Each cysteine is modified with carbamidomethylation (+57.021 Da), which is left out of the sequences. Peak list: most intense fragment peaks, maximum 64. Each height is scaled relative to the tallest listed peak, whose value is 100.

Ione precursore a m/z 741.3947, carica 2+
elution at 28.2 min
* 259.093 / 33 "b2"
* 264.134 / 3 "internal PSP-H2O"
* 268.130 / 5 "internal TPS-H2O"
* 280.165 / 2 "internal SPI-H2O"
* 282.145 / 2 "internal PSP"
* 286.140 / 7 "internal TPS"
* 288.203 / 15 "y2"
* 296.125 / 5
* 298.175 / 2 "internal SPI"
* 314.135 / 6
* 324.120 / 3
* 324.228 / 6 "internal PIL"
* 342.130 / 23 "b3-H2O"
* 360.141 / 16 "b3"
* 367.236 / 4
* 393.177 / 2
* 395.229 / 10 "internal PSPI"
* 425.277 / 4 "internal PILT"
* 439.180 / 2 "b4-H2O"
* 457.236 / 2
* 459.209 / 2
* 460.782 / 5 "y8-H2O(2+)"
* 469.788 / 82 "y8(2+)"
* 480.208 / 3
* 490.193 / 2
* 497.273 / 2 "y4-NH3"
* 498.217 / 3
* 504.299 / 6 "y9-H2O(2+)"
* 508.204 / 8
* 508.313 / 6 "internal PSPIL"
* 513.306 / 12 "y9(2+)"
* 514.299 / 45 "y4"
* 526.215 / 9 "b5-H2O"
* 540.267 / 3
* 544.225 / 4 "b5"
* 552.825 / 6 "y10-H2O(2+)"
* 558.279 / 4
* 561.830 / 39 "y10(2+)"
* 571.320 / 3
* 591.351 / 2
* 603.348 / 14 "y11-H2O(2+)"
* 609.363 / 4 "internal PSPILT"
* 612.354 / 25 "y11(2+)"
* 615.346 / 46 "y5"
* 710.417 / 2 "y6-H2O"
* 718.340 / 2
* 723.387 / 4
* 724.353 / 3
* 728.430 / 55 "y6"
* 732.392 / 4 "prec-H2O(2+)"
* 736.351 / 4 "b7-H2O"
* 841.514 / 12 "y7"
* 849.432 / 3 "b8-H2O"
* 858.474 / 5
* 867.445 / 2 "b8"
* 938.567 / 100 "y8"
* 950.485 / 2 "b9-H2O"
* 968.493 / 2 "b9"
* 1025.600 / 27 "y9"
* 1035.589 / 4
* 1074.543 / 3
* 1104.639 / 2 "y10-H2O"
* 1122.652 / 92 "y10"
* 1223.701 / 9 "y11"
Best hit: EETPSPILTPELR [almost certain]
PTMs: none
Monoisotopic mass: 1480.7773 Da
Mass error: -1.7 ppm
Bond coverage: 9 of 12
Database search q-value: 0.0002
Measured neutral mass: 1480.775 Da
Stretches of unproven order: P10-E11, L12-R13

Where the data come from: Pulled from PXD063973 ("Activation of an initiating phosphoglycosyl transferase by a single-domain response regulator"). The specimen is from Myxococcus xanthus DK 1622. The sample: strain: DK1622 background; material: cells. Enzyme: trypsin. Note that the data were acquired on Orbitrap Exploris 480 with HCD fragmentation.